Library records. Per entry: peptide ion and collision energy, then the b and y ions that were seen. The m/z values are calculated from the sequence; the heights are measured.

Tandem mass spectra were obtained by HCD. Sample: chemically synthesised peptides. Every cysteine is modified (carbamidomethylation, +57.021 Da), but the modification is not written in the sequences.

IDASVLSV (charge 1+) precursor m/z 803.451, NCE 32
> 486.256 100 "b5+"
> 229.118 71 "b2+"
> 300.155 66 "b3+"
> 387.187 66 "b4+"
> 205.118 31 "y2+"
> 318.202 16 "y3+"
> 599.340 10 "b6+"
> 417.271 3 "y4+"
> 686.372 3 "b7+"

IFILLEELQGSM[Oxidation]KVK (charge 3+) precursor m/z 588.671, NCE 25
> 752.426 100 "y13++"
> 695.884 40 "y12++"
> 261.160 39 "b2+"
> 825.960 31 "y14++"
> 639.342 21 "y11++"
> 374.244 9 "b3+"
> 582.800 7 "y10++"
> 665.365 4 "y6+"
> 487.328 3 "b4+"
> 147.113 2 "y1+"
> 793.424 2 "y7+"
> 518.279 1 "y9++"
> 906.508 1 "y8+"
> 1035.550 1 "y9+"
> 1164.593 1 "y10+"

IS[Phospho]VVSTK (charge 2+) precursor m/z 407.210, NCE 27
> 335.193 100 "y3+"
> 700.328 76 "y6+"
> 434.261 73 "y4+"
> 533.329 57 "y5+"
> 248.160 32 "y2+"
> 147.113 22 "y1+"
> 281.090 20 "b2+"
> 217.634 2 "y4++"
> 380.158 2 "b3+"
> 479.227 2 "b4+"

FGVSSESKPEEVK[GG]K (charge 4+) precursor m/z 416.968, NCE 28
> 681.349 100 "y11++"
> 843.457 53 "y6+"
> 205.097 41 "b2+"
> 637.833 34 "y10++"
> 389.251 25 "y2+"
> 529.796 23 "y8++"
> 422.232 21 "y6++"
> 594.317 19 "y9++"
> 730.883 18 "y12++"
> 304.166 15 "b3+"
> 147.113 12 "y1+"
> 488.319 11 "y3+"
> 391.198 9 "b4+"
> 486.280 7 "y7++"
> 617.362 6 "y4+"
> 746.404 4 "y5+"
> 478.230 3 "b5+"
> 589.272 3 "b11++"
> 454.568 2 "y11+++"
> 524.751 2 "b10++"
> 1058.584 2 "y8+"
> 425.558 1 "y10+++"
> 607.272 1 "b6+"
> 971.552 1 "y7+"

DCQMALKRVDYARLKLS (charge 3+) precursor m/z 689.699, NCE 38
> 832.487 100 "y14++"
> 766.967 85 "y13++"
> 896.517 75 "y15++"
> 276.065 57 "b2+"
> 850.515 41 "y7+"
> 731.449 37 "y12++"
> 674.907 28 "y11++"
> 404.123 27 "b3+"
> 610.859 16 "y10++"
> 106.050 10 "y1+"
> 965.541 10 "y8+"
> 1064.610 8 "y9+"
> 219.134 7 "y2+"
> 347.229 5 "y3+"
> 535.164 5 "b4+"
> 606.201 3 "b5+"
> 687.451 3 "y6+"

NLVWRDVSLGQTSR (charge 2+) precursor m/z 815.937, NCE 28
> 784.410 100 "b6+"
> 847.463 100 "y8+"
> 228.134 62 "b2+"
> 327.203 50 "b3+"
> 962.490 50 "y9+"
> 175.119 46 "y1+"
> 748.395 38 "y7+"
> 1083.595 29 "b9+"
> 548.279 25 "y5+"
> 669.383 21 "b5+"
> 652.839 17 "y11++"
> 883.478 17 "b7+"
> 970.510 17 "b8+"
> 1268.675 17 "b11+"
> 702.373 12 "y12++"
> 1140.616 12 "b10+"
> 1369.722 12 "b12+"
> 262.151 8 "y2+"
> 491.257 8 "y4+"
> 661.363 8 "y6+"
> 685.365 8 "b12++"
> 758.915 8 "y13++"
> 513.282 4 "b4+"

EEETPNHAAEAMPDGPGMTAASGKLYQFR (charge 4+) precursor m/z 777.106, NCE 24
> 898.443 100 "y17++"
> 599.298 54 "y17+++"
> 792.404 18 "y15++"
> 590.249 17 "b11++"
> 1179.491 13 "b11+"
> 1310.532 10 "b12+"
> 763.893 9 "y14++"
> 849.917 9 "y16++"
> 642.978 6 "y18+++"
> 554.731 4 "b10++"
> 655.770 4 "b12++"
> 873.081 4 "y25+++"
> 963.964 4 "y18++"
> 259.092 3 "b2+"
> 906.764 3 "y26+++"
> 949.778 3 "y27+++"
> 509.598 2 "y14+++"
> 979.412 2 "b9+"
> 998.542 2 "y8+"
> 999.482 2 "y19++"
> 1108.454 2 "b10+"
> 388.135 1 "b3+"
> 715.366 1 "y13++"
> 1064.004 1 "y20++"
> 1069.579 1 "y9+"
> 1241.664 1 "y11+"

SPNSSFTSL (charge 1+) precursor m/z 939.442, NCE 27
> 721.315 100 "b7+"
> 386.167 86 "b4+"
> 620.267 83 "b6+"
> 473.199 69 "b5+"
> 299.135 60 "b3+"
> 808.347 47 "b8+"
> 852.410 25 "y8+"
> 185.092 21 "b2+"
> 467.250 14 "y4+"
> 320.182 12 "y3+"
> 641.314 8 "y6+"
> 219.134 7 "y2+"
> 554.282 4 "y5+"

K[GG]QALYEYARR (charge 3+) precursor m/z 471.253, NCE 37
> 521.277 100 "y8++"
> 585.307 60 "y9++"
> 175.119 25 "y1+"
> 485.759 22 "y7++"
> 283.164 16 "y4++"
> 429.217 15 "y6++"
> 565.320 7 "y4+"
> 857.426 6 "y6+"
> 694.363 5 "y5+"
> 402.257 4 "y3+"
> 347.685 3 "y5++"
> 970.510 3 "y7+"
> 442.241 2 "b3+"
> 1041.548 2 "y8+"
> 331.220 1 "y2+"
> 371.204 1 "b2+"

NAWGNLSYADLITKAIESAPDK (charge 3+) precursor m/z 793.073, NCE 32
> 359.193 100 "y3+"
> 1003.526 79 "y19++"
> 861.451 67 "y16++"
> 1059.568 60 "y10+"
> 372.167 54 "b3+"
> 830.425 46 "y8+"
> 186.087 45 "b2+"
> 1172.652 30 "y11+"
> 975.015 27 "y18++"
> 1400.763 27 "y13+"
> 917.993 26 "y17++"
> 817.935 25 "y15++"
> 958.520 25 "y9+"
> 759.388 24 "y7+"
> 147.113 23 "y1+"
> 517.262 23 "y5+"
> 646.304 22 "y6+"
> 1471.800 21 "y14+"
> 1096.565 19 "y20++"
> 430.230 16 "y4+"
> 1285.736 16 "y12+"
> 429.188 15 "b4+"
> 736.404 14 "y14++"
> 1010.013 14 "b19++"
> 1634.864 13 "y15+"
> 643.372 12 "y12++"
> 1721.896 11 "y16+"
> 262.140 9 "y2+"
> 530.288 8 "y10++"
> 700.885 8 "y13++"
> 586.830 5 "y11++"

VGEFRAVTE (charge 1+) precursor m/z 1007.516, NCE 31
> 722.383 100 "y6+"
> 589.309 38 "b5+"
> 860.462 23 "b8+"
> 286.140 13 "b3+"
> 759.415 9 "b7+"
> 575.315 7 "y5+"
> 660.346 6 "b6+"
> 433.208 5 "b4+"
> 157.097 3 "b2+"

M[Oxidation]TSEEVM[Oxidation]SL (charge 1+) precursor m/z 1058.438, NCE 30
> 594.208 100 "b5+"
> 249.090 86 "b2+"
> 693.276 56 "b6+"
> 366.169 54 "y3+"
> 465.165 47 "b4+"
> 465.238 21 "y4+"
> 336.122 15 "b3+"
> 840.311 10 "b7+"